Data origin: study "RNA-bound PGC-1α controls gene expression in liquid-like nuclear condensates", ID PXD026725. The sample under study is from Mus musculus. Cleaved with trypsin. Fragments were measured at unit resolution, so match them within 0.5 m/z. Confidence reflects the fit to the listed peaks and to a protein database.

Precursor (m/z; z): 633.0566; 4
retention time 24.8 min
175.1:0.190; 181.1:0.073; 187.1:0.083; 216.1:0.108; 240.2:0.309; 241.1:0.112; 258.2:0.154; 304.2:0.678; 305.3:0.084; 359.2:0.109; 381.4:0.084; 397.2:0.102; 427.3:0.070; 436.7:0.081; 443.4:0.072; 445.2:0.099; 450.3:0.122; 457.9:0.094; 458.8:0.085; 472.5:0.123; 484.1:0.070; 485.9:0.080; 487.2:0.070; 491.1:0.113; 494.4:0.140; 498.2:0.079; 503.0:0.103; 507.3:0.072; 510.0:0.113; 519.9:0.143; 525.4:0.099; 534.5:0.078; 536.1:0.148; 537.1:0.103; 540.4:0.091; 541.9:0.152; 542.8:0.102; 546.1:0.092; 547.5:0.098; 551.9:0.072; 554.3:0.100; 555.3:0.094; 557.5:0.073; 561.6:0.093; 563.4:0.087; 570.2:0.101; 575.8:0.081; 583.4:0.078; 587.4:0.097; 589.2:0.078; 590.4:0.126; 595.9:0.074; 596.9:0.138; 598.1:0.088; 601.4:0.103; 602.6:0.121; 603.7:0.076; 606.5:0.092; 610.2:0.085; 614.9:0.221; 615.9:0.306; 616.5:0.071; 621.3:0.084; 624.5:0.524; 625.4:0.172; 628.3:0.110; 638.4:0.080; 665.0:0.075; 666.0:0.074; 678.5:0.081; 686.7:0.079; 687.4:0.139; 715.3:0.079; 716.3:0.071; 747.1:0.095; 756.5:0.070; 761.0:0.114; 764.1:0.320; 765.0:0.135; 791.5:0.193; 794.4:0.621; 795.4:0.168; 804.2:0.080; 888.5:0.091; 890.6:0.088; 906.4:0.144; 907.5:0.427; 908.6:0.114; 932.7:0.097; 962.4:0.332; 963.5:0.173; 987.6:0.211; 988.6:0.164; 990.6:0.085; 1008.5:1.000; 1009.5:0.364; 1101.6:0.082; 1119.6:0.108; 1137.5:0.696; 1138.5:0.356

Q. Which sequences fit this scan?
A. SQPNHTPSGPPGPSSNPVSNGKETR (very strong, 99%)

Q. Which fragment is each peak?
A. y1 at 175.1; b2 at 216.1; b4 at 427.3; y5 at 590.4; y12(2+) at 638.4; y15(2+) at 764.1; y7 at 791.5; b9-H2O at 888.5; y8 at 890.6; b9 at 906.4; y9 at 987.6; y9 iso1 at 988.6; y10 at 1101.6

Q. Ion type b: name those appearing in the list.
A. b2, b4 and b9.